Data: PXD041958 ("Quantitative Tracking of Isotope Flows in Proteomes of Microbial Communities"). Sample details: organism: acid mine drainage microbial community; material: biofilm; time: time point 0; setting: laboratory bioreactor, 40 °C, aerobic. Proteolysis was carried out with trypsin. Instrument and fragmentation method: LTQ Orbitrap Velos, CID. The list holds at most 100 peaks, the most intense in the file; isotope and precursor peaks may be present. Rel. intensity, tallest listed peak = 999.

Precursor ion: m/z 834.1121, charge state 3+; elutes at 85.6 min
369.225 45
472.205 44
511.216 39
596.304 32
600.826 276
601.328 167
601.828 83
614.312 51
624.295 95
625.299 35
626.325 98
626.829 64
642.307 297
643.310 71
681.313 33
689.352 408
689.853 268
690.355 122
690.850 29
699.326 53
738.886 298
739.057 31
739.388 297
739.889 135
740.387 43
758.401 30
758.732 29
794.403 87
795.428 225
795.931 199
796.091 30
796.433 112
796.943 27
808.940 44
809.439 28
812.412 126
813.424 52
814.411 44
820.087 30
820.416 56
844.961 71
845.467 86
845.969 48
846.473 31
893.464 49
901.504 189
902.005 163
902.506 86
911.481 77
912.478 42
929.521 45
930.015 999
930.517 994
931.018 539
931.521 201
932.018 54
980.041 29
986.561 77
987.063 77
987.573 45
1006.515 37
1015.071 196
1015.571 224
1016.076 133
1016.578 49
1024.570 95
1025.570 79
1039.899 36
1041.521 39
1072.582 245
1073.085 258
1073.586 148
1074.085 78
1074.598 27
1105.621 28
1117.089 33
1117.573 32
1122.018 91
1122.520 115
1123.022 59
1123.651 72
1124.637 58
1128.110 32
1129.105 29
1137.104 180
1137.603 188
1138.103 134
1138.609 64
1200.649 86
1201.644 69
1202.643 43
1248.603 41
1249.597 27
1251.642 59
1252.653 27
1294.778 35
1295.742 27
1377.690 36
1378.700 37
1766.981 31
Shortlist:
  GGIEDGIGIVLVPTQNVTEFKEGK, 0.99
Mods: none | Molecular formula: C111H182N28O37 | Precursor mass error: -3.0 ppm | Explained intensity: 80% | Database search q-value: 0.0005
Fragment ions:
930.015,y17^2
930.517,y17^2 M+1
931.018,y17^2 M+2
689.352,y12^2
738.886,y13^2
642.307,b7
739.388,y13^2 M+1
689.853,y12^2 M+1
1073.085,y20^2 M+1
1072.582,y20^2
795.428,y14^2
1015.571,y19^2 M+1
931.521,y17^2 M+3
795.931,y14^2 M+1
1015.071,y19^2
901.504,y16^2
1137.603,y21^2 M+1
1137.104,y21^2
902.005,y16^2 M+1
1073.586,y20^2 M+2
739.889,y13^2 M+2
1138.103,y21^2 M+2
1016.076,y19^2 M+2
812.412,b9
690.355,y12^2 M+2
796.433,y14^2 M+2
624.295,b7-18
1024.570,b11
794.403,b9-18
902.506,y16^2 M+2
845.467,y15^2 M+1
1025.570,b11 M+1
1074.085,y20^2 M+3
911.481,b10
987.063,y18^2 M+1
986.561,y18^2
844.961,y15^2
643.310,b7 M+1
1138.609,y21^2 M+3
820.416,y7-18
699.326,b8
614.312,a7
1016.578,y19^2 M+3
893.464,b10-18
845.969,y15^2 M+2
987.573,y18^2 M+2
472.205,b5
740.387,y13^2 M+3
912.478,b10 M+1
511.216,b6-18
1378.700,y12 M+1
1377.690,y12
625.299,b7-18 M+1
681.313,b8-18
846.473,y15^2 M+3
758.401,y21^3
690.850,y12^2 M+3
758.732,y21^3 M+1
1105.621,b12-18